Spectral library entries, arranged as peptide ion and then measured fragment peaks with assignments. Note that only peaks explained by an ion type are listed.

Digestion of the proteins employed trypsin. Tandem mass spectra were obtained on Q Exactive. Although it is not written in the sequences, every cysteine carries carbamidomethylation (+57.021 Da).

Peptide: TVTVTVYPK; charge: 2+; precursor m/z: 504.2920
129.102	18	y1-H2O
136.075	100	Imm-Y
147.113	12	y1
173.128	89	a2
201.123	26	b2
244.164	17	y2
407.228	10	y3
807.463	17	y7
Probability correct: 99%

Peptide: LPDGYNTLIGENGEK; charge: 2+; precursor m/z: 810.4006
129.102	15	y1-H2O
130.086	9	y1-NH3
136.076	9	Imm-Y
147.113	10	y1
171.113	7	internal-IG
183.150	9	a2
213.088	23	internal-PD
258.146	10	y2-H2O
270.109	24	internal-PDG
333.178	13	y3
433.173	14	internal-PDGY
447.221	29	y4
547.218	10	internal-PDGYN
576.264	8	y5
616.258	14	y6-NH3
633.285	100	y6
743.338	9	b7-H2O
744.328	8	b7-NH3
746.370	68	y7
761.346	11	b7
859.453	35	y8
874.428	8	b8
960.502	39	y9
1057.512	17	y10-NH3
1074.545	58	y10
1294.638	22	y12
1409.650	43	y13
1506.707	56	y14
Probability correct: 99%